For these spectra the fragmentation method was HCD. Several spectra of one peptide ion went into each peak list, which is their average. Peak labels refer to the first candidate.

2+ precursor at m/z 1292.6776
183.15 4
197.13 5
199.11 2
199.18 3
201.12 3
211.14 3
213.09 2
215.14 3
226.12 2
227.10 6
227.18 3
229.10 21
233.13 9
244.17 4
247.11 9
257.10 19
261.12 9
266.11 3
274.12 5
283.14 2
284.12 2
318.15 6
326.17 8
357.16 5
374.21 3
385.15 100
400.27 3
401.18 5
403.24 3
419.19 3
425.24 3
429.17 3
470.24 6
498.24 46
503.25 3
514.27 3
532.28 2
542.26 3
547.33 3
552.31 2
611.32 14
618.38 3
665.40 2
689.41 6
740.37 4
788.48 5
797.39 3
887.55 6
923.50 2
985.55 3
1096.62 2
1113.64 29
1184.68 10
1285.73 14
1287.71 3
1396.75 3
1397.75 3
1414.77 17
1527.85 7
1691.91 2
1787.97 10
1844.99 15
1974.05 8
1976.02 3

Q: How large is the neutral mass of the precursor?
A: 2583.341 Da; that is (m/z − 1.00728) times 2.

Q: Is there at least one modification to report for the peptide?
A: Yes, report cyclised carbamidomethylation on C1.

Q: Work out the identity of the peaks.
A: 244.17 y2 | 400.27 y3 | 547.33 y4 | 618.38 y5 | 689.41 y6 | 788.48 y7 | 887.55 y8 | 1113.64 y10 | 1184.68 y11 | 1285.73 y12 | 1414.77 y13 | 1527.85 y14 | 1787.97 y16 | 1844.99 y17 | 1974.05 y18 | 257.10 b2 | 385.15 b3 | 498.24 b4 | 611.32 b5 | 740.37 b6 | 797.39 b7 | 1096.62 y10-NH3 | 1396.75 y13-H2O | 1397.75 y13-NH3 | 229.10 a2 | 357.16 a3 | 470.24 a4 | 199.11 int PE-CO | 199.18 int LL-CO | 227.10 int PE | 227.18 int LL | 233.13 int PY-CO | 261.12 int PY | 266.11 int EGP-H2O | 284.12 int EGP | 318.15 int GPY | 326.17 int PEV | 374.21 int PYI | 425.24 int PEVV | 503.25 int PYIE

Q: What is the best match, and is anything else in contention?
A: {"C(pyrocam)IQLLEGPYIETAPEVVAAFRPK": "99%"}

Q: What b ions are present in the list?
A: b2, b3, b4, b5, b6 and b7.

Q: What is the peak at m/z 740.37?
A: The ion b6 accounts for m/z 740.37: the first 6 residues (CIQLLE), charge 1+.

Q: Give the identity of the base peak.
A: The peak at m/z 385.15 belongs to b3, i.e. the first 3 residues (CIQ), charge 1+.

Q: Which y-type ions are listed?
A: y2, y3, y4, y5, y6, y7, y8, y10, y11, y12, y13, y14, y16, y17 and y18.